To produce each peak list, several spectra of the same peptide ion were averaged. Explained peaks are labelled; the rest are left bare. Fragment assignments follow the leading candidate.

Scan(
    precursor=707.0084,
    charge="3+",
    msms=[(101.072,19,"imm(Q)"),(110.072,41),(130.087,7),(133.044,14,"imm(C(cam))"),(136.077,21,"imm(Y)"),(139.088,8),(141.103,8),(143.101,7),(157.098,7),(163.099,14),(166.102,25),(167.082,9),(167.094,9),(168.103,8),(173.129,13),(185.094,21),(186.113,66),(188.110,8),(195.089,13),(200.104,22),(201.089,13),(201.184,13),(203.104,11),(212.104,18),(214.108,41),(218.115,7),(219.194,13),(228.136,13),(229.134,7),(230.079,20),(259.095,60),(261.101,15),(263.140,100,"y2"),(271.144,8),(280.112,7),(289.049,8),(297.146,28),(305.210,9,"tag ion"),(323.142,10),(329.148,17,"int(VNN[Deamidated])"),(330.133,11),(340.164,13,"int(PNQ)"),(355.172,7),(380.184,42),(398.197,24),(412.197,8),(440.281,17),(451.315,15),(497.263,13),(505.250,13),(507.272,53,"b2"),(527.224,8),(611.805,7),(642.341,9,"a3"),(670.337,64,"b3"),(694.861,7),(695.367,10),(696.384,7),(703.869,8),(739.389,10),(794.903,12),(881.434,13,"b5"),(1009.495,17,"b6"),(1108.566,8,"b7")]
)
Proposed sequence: [iTRAQ8plex]-SDYPNQVNN[Deamidated]VLC[Carbamidomethyl]FPF
Estimated probability: 70%
Next best: [iTRAQ8plex]-SDYPNQVN[Deamidated]NVLC[Carbamidomethyl]FPF, probability 15%
Positional isomers that this scan does not fully resolve.
Protein match: NADP-dependent malic enzyme (maeB, P76558); Organism: Escherichia coli

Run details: The sample was prepared from Escherichia coli. These are HCD spectra.